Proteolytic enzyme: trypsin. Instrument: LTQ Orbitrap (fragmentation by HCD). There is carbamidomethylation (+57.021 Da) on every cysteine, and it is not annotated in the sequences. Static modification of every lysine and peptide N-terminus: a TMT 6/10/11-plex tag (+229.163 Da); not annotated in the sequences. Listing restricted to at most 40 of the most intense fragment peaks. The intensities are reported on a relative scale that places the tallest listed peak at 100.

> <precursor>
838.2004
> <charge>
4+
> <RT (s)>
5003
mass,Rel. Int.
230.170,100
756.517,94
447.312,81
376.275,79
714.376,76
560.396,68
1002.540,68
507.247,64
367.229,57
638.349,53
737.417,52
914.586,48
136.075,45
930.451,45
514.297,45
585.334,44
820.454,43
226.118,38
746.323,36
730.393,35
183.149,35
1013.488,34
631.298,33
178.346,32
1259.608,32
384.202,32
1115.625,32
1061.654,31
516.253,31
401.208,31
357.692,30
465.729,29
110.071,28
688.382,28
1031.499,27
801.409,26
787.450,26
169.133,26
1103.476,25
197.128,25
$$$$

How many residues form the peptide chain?
Its length is 26 residues.

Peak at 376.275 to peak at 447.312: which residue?
The distance between the peaks is 71.037, which fits the residue mass of alanine (A), 71.037.

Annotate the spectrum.
110.07 H immonium | 169.13 internal PV-CO | 197.13 internal PV | 230.17 cleaved tag | 357.69 b4++ | 367.23 b1 | 376.28 y1 | 401.21 b5++ | 447.31 y2 | 465.73 b6++ | 507.25 b7-H2O++ | 514.30 b2 | 516.25 b7++ | 560.40 y3 | 585.33 b3 | 714.38 b4 | 756.52 y5 | 801.41 b5 | 820.45 y13++ | 914.59 y7 | 930.45 b6 | 1013.49 b7-H2O | 1031.50 b7 | 1061.65 y8 | 1259.61 b9

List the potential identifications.
HFAESETLDQLPLTNPEHFGTPVIAK
Probability correct: 0.99